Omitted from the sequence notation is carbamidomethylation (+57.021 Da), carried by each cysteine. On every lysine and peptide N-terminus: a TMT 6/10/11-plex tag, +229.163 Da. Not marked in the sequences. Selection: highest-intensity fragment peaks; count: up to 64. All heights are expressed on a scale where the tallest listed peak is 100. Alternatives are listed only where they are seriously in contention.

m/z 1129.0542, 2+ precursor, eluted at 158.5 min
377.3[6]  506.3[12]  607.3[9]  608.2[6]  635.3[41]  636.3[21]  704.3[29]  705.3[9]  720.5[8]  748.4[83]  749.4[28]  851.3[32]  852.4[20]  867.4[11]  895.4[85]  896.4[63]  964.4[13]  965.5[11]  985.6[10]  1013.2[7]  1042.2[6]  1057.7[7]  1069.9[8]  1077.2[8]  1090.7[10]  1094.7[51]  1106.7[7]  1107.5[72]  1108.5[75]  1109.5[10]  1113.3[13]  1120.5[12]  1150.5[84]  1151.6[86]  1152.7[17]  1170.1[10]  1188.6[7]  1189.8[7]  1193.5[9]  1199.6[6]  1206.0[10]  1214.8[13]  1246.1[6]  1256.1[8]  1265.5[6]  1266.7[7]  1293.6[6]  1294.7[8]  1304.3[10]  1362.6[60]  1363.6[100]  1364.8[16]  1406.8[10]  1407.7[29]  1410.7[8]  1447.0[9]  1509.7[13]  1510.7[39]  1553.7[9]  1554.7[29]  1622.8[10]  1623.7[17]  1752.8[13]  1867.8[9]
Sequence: FEELFPDWIFPSESER
Conf.: very strong
Other contenders: none
Mods: only the fixed ones
Precursor error: -0.2 ppm
Matched intensity: 47%
Backbone bonds with an ion: 10 of 15
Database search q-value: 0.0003
Source protein: Mitogen-activated protein kinase 9 (MAPK9, P45984)
Protein positions: 271-286
Precursor neutral mass: 2256.094 Da
Order not shown by the fragments: P11-R16
Peaks accounted for:
mz,ion
377.3,b1
506.3,b2
607.3,a3 or y5
635.3,b3
636.3,b3 M+1
704.3,y6
705.3,y6 M+1
720.5,a4
748.4,b4
749.4,b4 M+1
851.3,y7
852.4,y7 M+1
867.4,a5
895.4,b5
964.4,y8
1107.5,b7
1150.5,y9
1265.5,y10
1293.6,b8
1362.6,y11
1406.8,b9
1509.7,y12
1553.7,b10
1622.8,y13

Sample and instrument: Sample species: Homo sapiens. The sample: fraction: 18. Digestion enzyme: trypsin. Setup: Orbitrap Fusion Lumos, CID. Low-resolution MS/MS; allow 0.5 m/z on fragment masses.